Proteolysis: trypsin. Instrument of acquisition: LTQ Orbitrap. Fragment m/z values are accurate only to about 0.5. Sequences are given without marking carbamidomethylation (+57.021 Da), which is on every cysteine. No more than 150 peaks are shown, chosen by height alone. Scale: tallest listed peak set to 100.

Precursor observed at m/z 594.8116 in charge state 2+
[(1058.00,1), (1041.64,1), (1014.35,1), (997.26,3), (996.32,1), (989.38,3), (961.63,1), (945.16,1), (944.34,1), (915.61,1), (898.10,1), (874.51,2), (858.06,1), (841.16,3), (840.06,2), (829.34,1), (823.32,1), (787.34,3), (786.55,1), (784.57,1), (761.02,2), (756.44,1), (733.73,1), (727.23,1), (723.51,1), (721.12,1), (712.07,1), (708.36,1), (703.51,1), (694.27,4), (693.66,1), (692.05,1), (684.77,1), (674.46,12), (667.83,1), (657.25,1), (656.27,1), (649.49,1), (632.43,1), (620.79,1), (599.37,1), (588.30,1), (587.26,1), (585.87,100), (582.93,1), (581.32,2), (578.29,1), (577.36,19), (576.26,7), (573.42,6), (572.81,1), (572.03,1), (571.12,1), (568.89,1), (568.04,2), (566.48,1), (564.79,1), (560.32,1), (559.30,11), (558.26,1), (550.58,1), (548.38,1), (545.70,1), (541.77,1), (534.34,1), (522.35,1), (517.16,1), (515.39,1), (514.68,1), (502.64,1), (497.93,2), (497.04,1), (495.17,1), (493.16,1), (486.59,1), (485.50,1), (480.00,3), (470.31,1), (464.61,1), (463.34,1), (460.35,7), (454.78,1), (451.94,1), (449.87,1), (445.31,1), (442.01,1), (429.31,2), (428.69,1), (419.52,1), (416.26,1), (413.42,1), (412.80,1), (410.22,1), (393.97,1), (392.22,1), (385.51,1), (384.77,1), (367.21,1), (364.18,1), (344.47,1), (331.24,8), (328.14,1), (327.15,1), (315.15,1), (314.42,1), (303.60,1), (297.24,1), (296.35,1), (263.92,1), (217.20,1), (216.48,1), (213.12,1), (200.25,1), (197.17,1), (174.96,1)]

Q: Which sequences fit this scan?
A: QADSLTLEGVR
Assignment confidence: 0.99

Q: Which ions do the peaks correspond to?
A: y3+ at 331.24, y4+ at 460.35, y5+ at 573.42, y6+ at 674.46, y7+ at 787.34, y8+ at 874.51, y9+ at 989.38, b8-NH3+ at 841.16, b10-NH3+ at 997.26, p-H2O++ at 585.87

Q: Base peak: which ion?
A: Peak m/z 585.87 -> p-H2O++: the whole peptide after loss of water.

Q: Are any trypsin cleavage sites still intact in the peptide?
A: There are none.

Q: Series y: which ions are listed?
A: y3, y4, y5, y6, y7, y8 and y9.

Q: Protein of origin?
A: Expressed protein (LOC_Os11g34190, Q2R2Z3), residues 32 to 42.